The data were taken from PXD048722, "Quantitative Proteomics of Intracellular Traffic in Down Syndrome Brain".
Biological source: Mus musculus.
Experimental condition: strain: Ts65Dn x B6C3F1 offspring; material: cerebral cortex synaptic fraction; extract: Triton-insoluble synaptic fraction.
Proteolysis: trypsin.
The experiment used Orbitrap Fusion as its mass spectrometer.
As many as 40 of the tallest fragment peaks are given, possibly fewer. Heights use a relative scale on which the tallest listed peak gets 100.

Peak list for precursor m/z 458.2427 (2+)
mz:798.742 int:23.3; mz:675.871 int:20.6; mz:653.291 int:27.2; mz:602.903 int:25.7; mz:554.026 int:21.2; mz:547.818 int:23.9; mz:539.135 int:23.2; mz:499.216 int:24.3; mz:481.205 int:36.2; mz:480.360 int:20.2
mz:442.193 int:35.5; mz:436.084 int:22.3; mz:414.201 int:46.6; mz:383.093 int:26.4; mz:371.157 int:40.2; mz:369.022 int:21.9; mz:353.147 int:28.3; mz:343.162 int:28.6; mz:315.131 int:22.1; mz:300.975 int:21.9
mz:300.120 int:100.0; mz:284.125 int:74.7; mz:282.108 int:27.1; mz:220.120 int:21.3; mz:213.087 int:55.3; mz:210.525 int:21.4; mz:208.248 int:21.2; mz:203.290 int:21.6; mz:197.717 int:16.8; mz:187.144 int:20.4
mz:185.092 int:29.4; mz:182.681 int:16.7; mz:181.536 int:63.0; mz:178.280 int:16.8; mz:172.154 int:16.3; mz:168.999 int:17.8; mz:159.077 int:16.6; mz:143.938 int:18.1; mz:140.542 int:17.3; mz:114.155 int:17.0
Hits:
  SPDAAGATIL | 98%
Formula: C39H66N10O15
Theoretical neutral mass: 914.4709 Da
Matched intensity: 45%
Backbone bonds with an ion: 5 of 9
From protein: Glutathione hydrolase 7 (Ggt7, Q99JP7)
Location: 653-662
Residues whose order the peaks leave open: S1-P2, A7-L10
Peak assignments:
185.09: b2
300.12: b3
371.16: b4
442.19: b5
499.22: b6
282.11: b3-H2O
353.15: b4-H2O
481.21: b6-H2O
653.29: b8-H2O
343.16: a4
414.20: a5
284.13: int. PDA
315.13: int. DAAG